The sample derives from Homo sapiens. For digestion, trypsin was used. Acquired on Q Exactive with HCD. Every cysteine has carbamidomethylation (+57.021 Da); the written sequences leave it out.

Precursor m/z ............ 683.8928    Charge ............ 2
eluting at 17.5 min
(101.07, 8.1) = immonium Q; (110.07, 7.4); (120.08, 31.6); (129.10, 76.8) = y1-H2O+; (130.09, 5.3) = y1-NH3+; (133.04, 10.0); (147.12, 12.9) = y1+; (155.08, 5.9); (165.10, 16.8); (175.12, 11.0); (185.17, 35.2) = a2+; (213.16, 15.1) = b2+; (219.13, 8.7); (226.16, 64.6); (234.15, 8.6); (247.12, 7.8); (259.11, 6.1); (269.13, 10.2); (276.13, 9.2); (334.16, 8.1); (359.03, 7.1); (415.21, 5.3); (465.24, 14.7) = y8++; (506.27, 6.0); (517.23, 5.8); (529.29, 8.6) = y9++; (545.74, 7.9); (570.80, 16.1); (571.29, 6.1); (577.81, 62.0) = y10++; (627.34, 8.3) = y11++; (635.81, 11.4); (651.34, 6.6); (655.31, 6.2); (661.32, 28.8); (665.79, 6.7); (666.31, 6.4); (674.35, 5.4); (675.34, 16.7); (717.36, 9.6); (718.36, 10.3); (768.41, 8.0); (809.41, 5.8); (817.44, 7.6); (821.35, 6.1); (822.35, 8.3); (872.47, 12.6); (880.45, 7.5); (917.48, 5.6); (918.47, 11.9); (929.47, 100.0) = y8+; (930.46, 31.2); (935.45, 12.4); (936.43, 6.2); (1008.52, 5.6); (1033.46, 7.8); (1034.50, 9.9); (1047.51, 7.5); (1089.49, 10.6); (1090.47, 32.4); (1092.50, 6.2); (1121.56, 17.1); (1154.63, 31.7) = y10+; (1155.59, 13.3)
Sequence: IVPKPEEEVAQK
Confidence: highly likely, 85%
Also possible: something unlisted (less likely, 15%)
Elemental formula: C61H103N15O20
Theoretical neutral mass: 1365.7504 Da
Share of listed intensity explained: 39%
Bond coverage: 5 of 11
Source protein: Large ribosomal subunit protein uL22 (RPL17, P18621)
Peptide ends: one end was not made by the enzyme